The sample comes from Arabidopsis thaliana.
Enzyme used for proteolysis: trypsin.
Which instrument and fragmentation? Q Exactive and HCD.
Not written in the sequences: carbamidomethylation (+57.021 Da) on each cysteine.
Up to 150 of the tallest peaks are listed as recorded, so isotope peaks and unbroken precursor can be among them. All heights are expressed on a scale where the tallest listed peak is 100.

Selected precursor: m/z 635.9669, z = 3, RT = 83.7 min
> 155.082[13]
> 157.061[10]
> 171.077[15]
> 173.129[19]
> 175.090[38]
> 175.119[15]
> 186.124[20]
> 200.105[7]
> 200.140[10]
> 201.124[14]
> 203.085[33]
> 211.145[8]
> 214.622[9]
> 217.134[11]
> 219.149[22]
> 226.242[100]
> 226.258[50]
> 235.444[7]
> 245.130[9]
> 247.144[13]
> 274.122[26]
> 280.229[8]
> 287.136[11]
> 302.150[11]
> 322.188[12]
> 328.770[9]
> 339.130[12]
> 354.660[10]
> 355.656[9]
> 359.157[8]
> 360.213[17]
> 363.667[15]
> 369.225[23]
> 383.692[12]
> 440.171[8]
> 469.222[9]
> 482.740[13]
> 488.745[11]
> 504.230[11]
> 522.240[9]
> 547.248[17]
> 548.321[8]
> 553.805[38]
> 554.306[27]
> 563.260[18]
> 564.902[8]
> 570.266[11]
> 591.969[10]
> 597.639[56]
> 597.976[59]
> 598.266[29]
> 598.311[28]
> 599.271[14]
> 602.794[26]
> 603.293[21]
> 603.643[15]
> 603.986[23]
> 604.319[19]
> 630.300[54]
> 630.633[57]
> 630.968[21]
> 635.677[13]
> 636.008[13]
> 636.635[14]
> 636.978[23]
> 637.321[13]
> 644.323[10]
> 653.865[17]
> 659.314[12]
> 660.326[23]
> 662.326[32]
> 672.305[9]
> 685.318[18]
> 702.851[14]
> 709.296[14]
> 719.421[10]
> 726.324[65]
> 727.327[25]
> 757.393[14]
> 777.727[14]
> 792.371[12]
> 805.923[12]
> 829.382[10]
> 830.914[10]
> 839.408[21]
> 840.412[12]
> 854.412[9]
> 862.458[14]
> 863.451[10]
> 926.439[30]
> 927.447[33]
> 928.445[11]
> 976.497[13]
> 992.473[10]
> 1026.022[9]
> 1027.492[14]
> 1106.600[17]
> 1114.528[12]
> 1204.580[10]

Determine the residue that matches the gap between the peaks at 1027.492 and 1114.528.
The gap is 87.036, which matches serine (S), residue mass 87.032.

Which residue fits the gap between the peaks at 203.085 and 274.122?
The two peaks differ by 71.037; this matches alanine (A), residue mass 71.037.

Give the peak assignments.
| m/z | ion |
|---|---|
| 175.12 | y1 +R |
| 322.19 | y2 +F |
| 469.22 | y3 +M(+15.99) |
| 598.27 | y4 +E |
| 726.32 | y5 +Q |
| 363.67 | y5²⁺ |
| 839.41 | y6 +I |
| 926.44 | y7 +S |
| 1027.49 | y8 +T |
| 1114.53 | y9 +S |
| 203.09 | b2 +MA |
| 274.12 | b3 +A |
| 522.24 | b5 +TF |
| 792.37 | b8 +VGN |
| 662.33 | y5-CH4SO |
| 709.30 | y5-NH3 |
| 354.66 | y5-H2O²⁺ |
| 504.23 | b5-H2O |
| 175.09 | a2 |
| 599.27 | y4+i |
| 727.33 | y5+i |
| 840.41 | y6+i |
| 927.45 | y7+i |
| 928.45 | y7+2i |

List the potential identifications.
1. MAATFVGNSTSIQEM(+15.99)FR: 99%

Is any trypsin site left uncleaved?
None were missed.

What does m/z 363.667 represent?
Assignment for m/z 363.667: y5²⁺, i.e. the last 5 residues (QEMFR), charge 2+.

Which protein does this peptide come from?
Tubulin beta-5 chain (TUBB5, P29513), residues 364 to 380 (shared; other genes: 1).

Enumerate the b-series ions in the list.
b2, b3, b5 and b8.